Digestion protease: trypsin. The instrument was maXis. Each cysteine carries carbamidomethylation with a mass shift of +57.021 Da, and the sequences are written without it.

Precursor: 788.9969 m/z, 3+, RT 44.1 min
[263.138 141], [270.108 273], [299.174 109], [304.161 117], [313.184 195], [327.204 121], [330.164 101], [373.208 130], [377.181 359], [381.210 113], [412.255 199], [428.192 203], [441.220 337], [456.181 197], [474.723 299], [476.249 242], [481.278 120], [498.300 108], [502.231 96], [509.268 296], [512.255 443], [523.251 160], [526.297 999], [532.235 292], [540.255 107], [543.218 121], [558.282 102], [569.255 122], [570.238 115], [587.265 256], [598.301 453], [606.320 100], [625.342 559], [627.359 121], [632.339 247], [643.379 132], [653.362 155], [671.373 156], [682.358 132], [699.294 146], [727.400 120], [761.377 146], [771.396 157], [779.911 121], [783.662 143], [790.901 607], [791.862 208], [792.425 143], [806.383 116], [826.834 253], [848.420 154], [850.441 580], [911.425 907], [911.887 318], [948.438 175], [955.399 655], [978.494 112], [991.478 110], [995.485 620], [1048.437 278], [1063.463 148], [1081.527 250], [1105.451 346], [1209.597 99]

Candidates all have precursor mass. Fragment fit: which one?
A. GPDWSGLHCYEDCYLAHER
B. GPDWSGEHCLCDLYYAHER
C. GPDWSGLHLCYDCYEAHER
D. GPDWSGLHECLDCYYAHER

A, peptide GPDWSGLHCYEDCYLAHER. Number of matched b and y ions: 15 for A, 10 for B, 10 for C and 11 for D.

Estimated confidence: 0.99
Marked peaks: y2 +ER = 304.161 | y3 +H = 441.220 | y4 +A = 512.255 | y5 +L = 625.342 | y7 +CY = 948.438 | y7^2 = 474.723 | y8 +D = 1063.463 | y8^2 = 532.235 | y12^2 = 826.834 | y14^2 +GL = 911.887 | y15^2 +S = 955.399 | y16^2 +W = 1048.437 | y16^3 = 699.294 | b3 +GPD = 270.108 | b4 +W = 456.181 | b5 +S = 543.218 | a4 = 428.192